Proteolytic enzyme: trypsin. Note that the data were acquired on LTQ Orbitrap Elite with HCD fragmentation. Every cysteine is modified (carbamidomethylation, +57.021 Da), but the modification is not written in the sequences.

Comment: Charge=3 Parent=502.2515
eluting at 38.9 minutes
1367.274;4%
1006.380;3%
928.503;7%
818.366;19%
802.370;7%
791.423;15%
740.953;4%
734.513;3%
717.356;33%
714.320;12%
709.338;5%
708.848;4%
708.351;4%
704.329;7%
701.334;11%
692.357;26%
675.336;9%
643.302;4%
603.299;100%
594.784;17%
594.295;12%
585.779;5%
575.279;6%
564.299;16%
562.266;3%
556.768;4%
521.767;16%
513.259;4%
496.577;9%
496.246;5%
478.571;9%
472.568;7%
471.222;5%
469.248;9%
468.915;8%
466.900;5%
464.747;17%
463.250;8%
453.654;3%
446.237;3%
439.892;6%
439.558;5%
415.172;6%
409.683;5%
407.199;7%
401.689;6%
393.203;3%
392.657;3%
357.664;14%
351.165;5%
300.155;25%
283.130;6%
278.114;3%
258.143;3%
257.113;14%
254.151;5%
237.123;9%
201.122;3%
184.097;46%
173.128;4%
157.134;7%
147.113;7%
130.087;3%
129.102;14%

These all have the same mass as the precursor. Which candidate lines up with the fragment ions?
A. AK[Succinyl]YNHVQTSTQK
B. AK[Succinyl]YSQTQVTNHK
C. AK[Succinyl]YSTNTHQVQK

Pick A, AK[Succinyl]YNHVQTSTQK.

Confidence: 99%
Peak assignments: 129.10 y1-H2O, 130.09 y1-NH3, 147.11 y1, 258.14 y2-NH3, 278.11 int(YN), 283.13 b2-NH3, 300.16 b2, 357.66 b5++, 407.20 b6++, 415.17 int(YNH), 463.25 y4, 464.75 y8++, 471.22 b7++, 478.57 y11+++, 496.25 prec-H2O+++, 496.58 prec-NH3+++, 513.26 y9-NH3++, 521.77 y9++, 564.30 y5, 594.30 y10-H2O++, 594.78 y10-NH3++, 603.30 y10++, 675.34 y6-NH3, 692.36 y6, 708.35 y11-H2O++, 708.85 y11-NH3++, 714.32 b5, 717.36 y11++, 791.42 y7